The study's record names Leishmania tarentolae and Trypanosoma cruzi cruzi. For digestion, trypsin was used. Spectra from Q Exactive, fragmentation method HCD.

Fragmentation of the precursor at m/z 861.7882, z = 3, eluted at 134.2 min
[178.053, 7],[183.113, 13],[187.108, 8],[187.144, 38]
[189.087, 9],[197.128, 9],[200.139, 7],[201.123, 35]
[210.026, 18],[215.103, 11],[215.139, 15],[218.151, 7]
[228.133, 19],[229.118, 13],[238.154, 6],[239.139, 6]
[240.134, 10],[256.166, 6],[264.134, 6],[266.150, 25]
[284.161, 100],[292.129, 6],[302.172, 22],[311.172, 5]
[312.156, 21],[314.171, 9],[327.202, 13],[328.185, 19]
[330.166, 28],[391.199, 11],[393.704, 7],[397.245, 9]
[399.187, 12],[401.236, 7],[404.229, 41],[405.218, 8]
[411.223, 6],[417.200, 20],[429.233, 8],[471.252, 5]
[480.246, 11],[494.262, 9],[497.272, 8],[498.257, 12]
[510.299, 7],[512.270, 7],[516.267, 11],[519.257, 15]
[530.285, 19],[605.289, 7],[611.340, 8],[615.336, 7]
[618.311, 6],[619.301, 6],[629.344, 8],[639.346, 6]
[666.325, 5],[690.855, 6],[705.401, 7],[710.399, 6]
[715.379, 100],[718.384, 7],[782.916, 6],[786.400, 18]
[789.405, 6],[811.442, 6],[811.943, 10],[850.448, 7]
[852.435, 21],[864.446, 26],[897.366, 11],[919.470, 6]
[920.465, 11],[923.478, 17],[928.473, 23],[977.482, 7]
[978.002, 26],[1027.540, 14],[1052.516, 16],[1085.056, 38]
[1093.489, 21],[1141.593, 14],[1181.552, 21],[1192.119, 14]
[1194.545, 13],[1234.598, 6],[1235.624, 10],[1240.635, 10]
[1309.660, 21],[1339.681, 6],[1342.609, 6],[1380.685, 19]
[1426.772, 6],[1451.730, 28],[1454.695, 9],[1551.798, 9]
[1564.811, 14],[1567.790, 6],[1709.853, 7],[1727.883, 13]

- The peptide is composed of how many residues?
  23 residues long.

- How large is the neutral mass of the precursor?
  2582.343 Da = 3 × (m/z − 1.00728).

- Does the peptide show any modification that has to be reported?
  None to report.

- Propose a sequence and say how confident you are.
  LSTLDVVQYLAAKEEAHPVDWAK
Confidence: firm

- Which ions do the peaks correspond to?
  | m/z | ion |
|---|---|
| 218.151 | y2 +AK |
| 404.229 | y3 +W |
| 519.257 | y4 +D |
| 715.379 | y6 +PV |
| 852.435 | y7 +H |
| 923.478 | y8 +A |
| 1052.516 | y9 +E |
| 1181.552 | y10 +E |
| 1309.660 | y11 +K |
| 1380.685 | y12 +A |
| 690.855 | y12++ |
| 1451.730 | y13 +A |
| 1564.811 | y14 +L |
| 782.916 | y14++ |
| 1727.883 | y15 +Y |
| 864.446 | y15++ |
| 928.473 | y16++ +Q |
| 978.002 | y17++ +V |
| 1027.540 | y18++ +V |
| 1085.056 | y19++ +D |
| 1141.593 | y20++ +L |
| 1192.119 | y21++ +T |
| 1235.624 | y22++ +S |
| 201.123 | b2 +LS |
| 302.172 | b3 +T |
| 530.285 | b5 +LD |
| 629.344 | b6 +V |
| 200.139 | y2-H2O |
| 1709.853 | y15-H2O |
| 919.470 | y16-H2O++ |
| 183.113 | b2-H2O |
| 284.161 | b3-H2O |
| 397.245 | b4-H2O |
| 512.270 | b5-H2O |
| 611.340 | b6-H2O |
| 710.399 | b7-H2O |
| 187.108 | internal DV-CO |
| 187.144 | internal TL-CO |
| 189.087 | internal ST |
| 197.128 | internal PV |
| 215.103 | internal DV |
| 215.139 | internal TL |
| 228.133 | internal VQ |
| 229.118 | internal LD |
| 256.166 | internal LAA |
| 264.134 | internal QY-CO |
| 292.129 | internal QY |
| 312.156 | internal PVD |
| 314.171 | internal DVV |
| 327.202 | internal VVQ |
| 328.185 | internal LDV |
| 330.166 | internal TLD |
| 391.199 | internal VQY |
| 417.200 | internal STLD |
| 429.233 | internal TLDV |

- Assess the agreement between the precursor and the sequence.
  Calculated m/z: 861.7866; error: +1.8 ppm.

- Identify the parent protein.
  Kinteoplast poly(A) polymerase complex 1 subunit (LtaPh_3228700, A0A640KPE5, Leishmania tarentolae), residues 416 to 438.

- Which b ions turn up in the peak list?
  b2, b3, b5 and b6.

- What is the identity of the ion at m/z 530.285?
  The ion observed at m/z 530.285 is b5. It represents the first 5 residues (LSTLD), charge 1+.